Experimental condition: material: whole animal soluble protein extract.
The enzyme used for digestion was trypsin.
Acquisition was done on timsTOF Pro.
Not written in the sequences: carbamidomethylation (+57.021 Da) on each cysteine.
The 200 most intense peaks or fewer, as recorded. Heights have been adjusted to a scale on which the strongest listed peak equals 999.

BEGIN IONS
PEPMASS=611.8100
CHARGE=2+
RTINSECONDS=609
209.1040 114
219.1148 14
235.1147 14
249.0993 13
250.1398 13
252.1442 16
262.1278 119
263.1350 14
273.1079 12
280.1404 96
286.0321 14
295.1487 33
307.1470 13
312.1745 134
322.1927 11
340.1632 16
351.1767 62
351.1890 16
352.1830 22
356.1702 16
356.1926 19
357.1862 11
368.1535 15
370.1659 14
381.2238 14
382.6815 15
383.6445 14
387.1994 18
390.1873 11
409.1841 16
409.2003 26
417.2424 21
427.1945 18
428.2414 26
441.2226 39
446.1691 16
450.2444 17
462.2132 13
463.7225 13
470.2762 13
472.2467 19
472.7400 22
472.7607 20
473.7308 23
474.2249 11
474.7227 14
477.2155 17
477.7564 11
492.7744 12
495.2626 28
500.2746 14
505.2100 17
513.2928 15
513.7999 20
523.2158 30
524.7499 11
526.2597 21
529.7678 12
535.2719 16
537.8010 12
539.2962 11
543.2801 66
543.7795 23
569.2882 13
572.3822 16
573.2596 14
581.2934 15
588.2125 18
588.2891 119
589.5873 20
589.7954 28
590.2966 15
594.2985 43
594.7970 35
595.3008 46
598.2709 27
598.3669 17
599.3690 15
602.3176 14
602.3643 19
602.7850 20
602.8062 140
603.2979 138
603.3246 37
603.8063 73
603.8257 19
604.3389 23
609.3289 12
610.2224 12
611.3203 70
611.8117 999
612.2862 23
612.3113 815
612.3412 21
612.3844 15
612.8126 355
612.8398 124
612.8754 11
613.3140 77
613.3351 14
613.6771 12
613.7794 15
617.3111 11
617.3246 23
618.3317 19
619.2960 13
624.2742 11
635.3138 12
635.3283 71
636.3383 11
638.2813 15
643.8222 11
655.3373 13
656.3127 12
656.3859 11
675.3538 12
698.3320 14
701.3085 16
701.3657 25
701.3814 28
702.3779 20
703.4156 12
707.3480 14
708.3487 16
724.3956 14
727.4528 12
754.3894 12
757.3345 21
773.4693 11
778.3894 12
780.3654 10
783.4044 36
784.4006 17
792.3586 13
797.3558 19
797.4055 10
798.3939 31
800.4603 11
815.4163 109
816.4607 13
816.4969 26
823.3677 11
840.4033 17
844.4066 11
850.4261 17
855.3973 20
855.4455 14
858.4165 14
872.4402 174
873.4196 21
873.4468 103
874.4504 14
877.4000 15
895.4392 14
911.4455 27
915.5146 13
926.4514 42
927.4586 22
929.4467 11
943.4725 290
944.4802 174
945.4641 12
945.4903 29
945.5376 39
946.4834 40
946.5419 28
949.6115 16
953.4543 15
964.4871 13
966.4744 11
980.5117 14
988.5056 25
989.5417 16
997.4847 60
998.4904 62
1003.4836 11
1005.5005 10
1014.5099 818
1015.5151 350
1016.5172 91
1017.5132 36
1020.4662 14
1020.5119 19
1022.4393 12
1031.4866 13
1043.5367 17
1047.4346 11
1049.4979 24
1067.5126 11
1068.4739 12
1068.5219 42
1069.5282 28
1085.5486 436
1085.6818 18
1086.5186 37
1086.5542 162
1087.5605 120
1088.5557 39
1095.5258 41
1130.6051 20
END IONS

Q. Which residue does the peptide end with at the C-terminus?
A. Arginine, i.e. R.

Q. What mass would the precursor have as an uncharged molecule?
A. The expression (m/z − 1.00728) × 2 evaluates to 1221.605 Da.

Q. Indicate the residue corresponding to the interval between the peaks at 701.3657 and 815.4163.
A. The residue mass of asparagine (N) is 114.0429, which matches the gap of 114.0506.

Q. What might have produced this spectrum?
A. HAAAGNIFEHR (prob. 0.99)

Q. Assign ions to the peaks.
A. 312.17 -> y2; 441.22 -> y3; 588.29 -> y4; 701.37 -> y5; 351.19 -> y5++; 815.42 -> y6; 872.44 -> y7; 943.47 -> y8; 472.25 -> y8++; 1014.51 -> y9; 1085.55 -> y10; 543.28 -> y10++; 209.10 -> b2; 280.14 -> b3; 351.18 -> b4; 635.33 -> b7; 911.45 -> b9; 524.75 -> b10++; 295.15 -> y2-NH3; 797.41 -> y6-H2O; 798.39 -> y6-NH3; 855.40 -> y7-NH3; 926.45 -> y8-NH3; 463.72 -> y8-NH3++; 997.48 -> y9-NH3; 1068.52 -> y10-NH3; 262.13 -> b3-H2O; 390.19 -> b5-H2O; 505.21 -> b6-NH3; 617.32 -> b7-H2O; 1031.49 -> b10-NH3; 252.14 -> a3; 602.81 -> precursor-H2O++; 603.30 -> precursor-NH3++; 611.81 -> precursor++; 356.19 -> AGNI internal; 352.18 -> b4 isotope; 543.78 -> y10++ isotope; 612.31 -> precursor++ isotope; 612.81 -> precursor++ 2nd isotope; 613.31 -> precursor++ 3rd isotope; 618.33 -> b7-H2O isotope; 873.45 -> y7 isotope; 874.45 -> y7 2nd isotope; 927.46 -> y8-NH3 isotope; 944.48 -> y8 isotope; 945.49 -> y8 2nd isotope; 998.49 -> y9-NH3 isotope; 1015.52 -> y9 isotope; 1016.52 -> y9 2nd isotope; 1017.51 -> y9 3rd isotope; 1069.53 -> y10-NH3 isotope; 1086.55 -> y10 isotope; 1087.56 -> y10 2nd isotope; 1088.56 -> y10 3rd isotope

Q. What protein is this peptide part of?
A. MADS-box domain-containing protein (EDS130_LOCUS18269, A0A814LP28, Adineta ricciae), residues 90 to 100 (shared; other genes: 5).